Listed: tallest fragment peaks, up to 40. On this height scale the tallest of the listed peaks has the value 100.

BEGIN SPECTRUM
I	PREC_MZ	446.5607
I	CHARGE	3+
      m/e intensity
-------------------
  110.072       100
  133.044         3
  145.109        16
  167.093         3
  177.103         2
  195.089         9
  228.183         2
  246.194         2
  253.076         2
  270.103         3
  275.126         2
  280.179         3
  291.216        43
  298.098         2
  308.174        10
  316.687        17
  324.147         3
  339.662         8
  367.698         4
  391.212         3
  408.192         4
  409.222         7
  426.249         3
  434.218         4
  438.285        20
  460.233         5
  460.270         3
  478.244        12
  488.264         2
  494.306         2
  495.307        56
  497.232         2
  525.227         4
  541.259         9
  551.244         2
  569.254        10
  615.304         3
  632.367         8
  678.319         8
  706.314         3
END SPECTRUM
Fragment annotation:
110.072	immonium H
495.307	y3
291.216	y1
438.285	y2
316.687	y4^2+
145.109	tag ion
569.254	b3
308.174	b1
541.259	a3
195.089	internal HG
678.319	a4
632.367	y4
409.222	b2
270.103	internal C[+57.0215]H-CO
280.179	a1
167.093	internal HG-CO
133.044	immonium C(cam)
391.212	b2-H2O
706.314	b4
298.098	internal C[+57.0215]H
551.244	b3-H2O
275.126	internal HH
ID: [+144.1021]-YTC[+57.0215]HHGFK[+144.1021] (0.99)
Formula: C55[13C]6H88N16[15N]2O14S; Matched intensity: 83%; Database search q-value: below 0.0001; Source protein: Zona pellucida sperm-binding protein 3 receptor (Zp3r, Q60736); Residues: 63-70; Order not shown by the fragments: none

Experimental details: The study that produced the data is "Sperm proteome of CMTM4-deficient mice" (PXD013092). Species sampled: Mus musculus. Protein digestion was performed with trypsin. Acquired on Q Exactive.